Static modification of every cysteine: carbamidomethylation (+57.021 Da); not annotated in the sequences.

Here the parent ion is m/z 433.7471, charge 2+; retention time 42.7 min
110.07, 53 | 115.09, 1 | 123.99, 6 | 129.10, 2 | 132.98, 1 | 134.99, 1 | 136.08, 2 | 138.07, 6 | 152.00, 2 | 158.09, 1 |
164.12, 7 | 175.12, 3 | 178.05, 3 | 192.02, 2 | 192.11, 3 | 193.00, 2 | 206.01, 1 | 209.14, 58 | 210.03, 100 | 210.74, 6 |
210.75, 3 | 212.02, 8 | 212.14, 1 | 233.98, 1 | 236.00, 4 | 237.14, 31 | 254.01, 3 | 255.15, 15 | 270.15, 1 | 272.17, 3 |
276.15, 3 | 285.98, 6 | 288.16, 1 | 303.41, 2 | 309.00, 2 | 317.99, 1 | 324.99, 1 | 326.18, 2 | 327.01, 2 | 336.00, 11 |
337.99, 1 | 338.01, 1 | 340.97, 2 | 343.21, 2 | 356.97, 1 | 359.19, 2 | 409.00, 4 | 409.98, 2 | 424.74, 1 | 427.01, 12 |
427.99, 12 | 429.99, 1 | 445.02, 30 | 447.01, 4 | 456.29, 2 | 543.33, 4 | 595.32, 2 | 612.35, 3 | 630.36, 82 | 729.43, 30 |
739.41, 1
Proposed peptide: HVSSLAPR (confidence 0.99)
Mods: none
Mass error: +3.1 ppm
Matched intensity: 53%
Bond coverage: 7 of 7
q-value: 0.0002
Order not shown by the fragments: none
Fragment matches:
175.12	y_1
272.17	y_2
343.21	y_3
456.29	y_4
543.33	y_5
630.36	y_6
729.43	y_7
237.14	b_2
595.32	b_6
158.09	y_1-17
255.15	y_2-17
326.18	y_3-17
612.35	y_6-18
209.14	a_2
424.74	parent-18(2+)
270.15	int(SSL-18)
288.16	int(SSL)
359.19	int(SSLA)
110.07	immonium H

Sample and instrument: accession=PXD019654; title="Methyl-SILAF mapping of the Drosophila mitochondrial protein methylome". Species sampled: Drosophila melanogaster. Cleavage enzyme: trypsin. Fragmentation by HCD.